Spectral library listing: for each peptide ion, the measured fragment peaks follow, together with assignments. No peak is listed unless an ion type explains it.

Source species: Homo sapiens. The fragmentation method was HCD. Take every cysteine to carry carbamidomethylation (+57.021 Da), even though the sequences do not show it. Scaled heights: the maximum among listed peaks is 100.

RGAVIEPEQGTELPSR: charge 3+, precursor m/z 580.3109
175.12/4.0 y1;
199.11/11.6 int EP-CO;
227.10/17.9 int EP;
342.18/5.0 y3-NH3;
355.16/14.2 int PEQ;
359.21/31.9 y3;
384.24/14.3 b4;
435.23/8.7 y8-H2O^2;
469.33/8.9 a5;
472.29/21.2 y4;
497.32/28.6 b5;
557.28/9.6 y10^2;
598.37/18.3 a6;
601.33/13.8 y5;
626.36/100.0 b6;
702.38/10.3 y6;
741.39/8.4 y7-H2O;
759.40/42.7 y7;
824.46/5.2 a8;
852.46/28.2 b8;
869.45/8.8 y8-H2O;
870.44/12.6 y8-NH3;
887.46/18.9 y8;
980.51/6.0 b9;
1016.50/4.0 y9;
1113.56/5.3 y10
Estimated confidence: 99%

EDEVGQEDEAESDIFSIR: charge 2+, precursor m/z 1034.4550
175.12/36.1 y1;
288.20/16.0 y2;
356.11/19.1 b3-H2O;
374.12/59.0 b3;
375.24/64.7 y3;
455.17/27.5 b4-H2O;
473.19/41.3 b4;
522.31/88.3 y4;
635.39/25.0 y5;
658.27/32.1 b6;
750.41/22.9 y6;
769.30/20.8 b7-H2O;
787.31/24.1 b7;
798.36/29.4 y14^2;
837.45/82.9 y7;
847.90/33.7 y15^2;
912.42/17.0 y16^2;
966.49/57.6 y8;
1025.45/54.2 precursor-H2O^2;
1031.39/9.4 b9;
1037.53/61.3 y9;
1102.43/13.8 b10;
1166.57/30.1 y10;
1231.48/30.4 b11;
1281.60/73.3 y11;
1410.65/59.6 y12;
1538.71/19.3 y13;
1546.60/8.3 b14;
1595.72/100.0 y14;
1693.70/9.1 b15
Estimated confidence: 99%

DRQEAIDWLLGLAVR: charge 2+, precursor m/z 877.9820
175.12/22.3 y1;
255.11/10.4 b2-NH3;
272.14/14.0 b2;
515.33/7.3 y5;
529.24/10.0 b4;
583.24/6.4 b5-NH3;
628.42/6.9 y6;
649.33/6.8 b11^2;
713.35/11.6 b6;
820.47/100.0 y14^2;
828.38/68.3 b7;
868.98/15.4 precursor-H2O^2;
869.47/33.7 precursor-NH3^2;
927.58/80.0 y8;
1042.60/16.7 y9;
1127.54/7.9 b9;
1155.68/8.6 y10;
1226.72/17.9 y11;
1355.77/8.3 y12;
1483.83/10.1 y13;
1580.84/9.6 b14
Estimated confidence: 99%

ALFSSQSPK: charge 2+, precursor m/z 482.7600
120.08/53.8 imm F;
129.10/11.8 y1-H2O;
130.09/5.0 y1-NH3;
147.11/6.3 y1;
157.13/73.0 a2;
185.13/36.1 b2;
244.17/20.1 y2;
331.20/7.0 y3;
546.29/21.8 y5;
633.32/51.9 y6;
762.38/6.7 y7-H2O;
780.39/100.0 y7
Estimated confidence: 99%